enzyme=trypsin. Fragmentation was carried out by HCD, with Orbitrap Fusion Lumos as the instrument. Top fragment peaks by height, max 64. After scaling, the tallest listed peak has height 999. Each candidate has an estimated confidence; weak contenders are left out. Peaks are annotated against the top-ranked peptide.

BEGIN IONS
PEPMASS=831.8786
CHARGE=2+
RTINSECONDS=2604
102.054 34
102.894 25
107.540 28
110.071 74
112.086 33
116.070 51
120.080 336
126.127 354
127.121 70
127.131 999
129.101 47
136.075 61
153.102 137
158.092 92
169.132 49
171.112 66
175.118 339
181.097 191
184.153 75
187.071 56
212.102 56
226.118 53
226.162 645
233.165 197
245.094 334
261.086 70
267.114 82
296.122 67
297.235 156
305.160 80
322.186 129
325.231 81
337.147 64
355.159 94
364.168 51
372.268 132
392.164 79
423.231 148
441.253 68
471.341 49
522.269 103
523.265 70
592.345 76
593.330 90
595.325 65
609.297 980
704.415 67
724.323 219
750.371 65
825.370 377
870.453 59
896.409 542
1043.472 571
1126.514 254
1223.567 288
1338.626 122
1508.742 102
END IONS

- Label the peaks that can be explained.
  * 609.297 = y5
* 1043.472 = y9
* 896.409 = y8
* 825.370 = y7
* 175.118 = y1
* 120.080 = imm. F
* 245.094 = internal PM[+15.9949]
* 1223.567 = y11-CH4SO
* 1126.514 = y10-CH4SO
* 724.323 = y6
* 233.165 = a2
* 423.231 = y3
* 322.186 = y2
* 158.092 = y1-NH3
* 305.160 = y2-NH3
* 392.164 = internal PM[+15.9949]F
* 187.071 = internal GE
* 102.054 = imm. E
* 112.086 = imm. R-NH3

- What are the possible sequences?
  1) LFDPM[+15.9949]FATDGETFR: 99%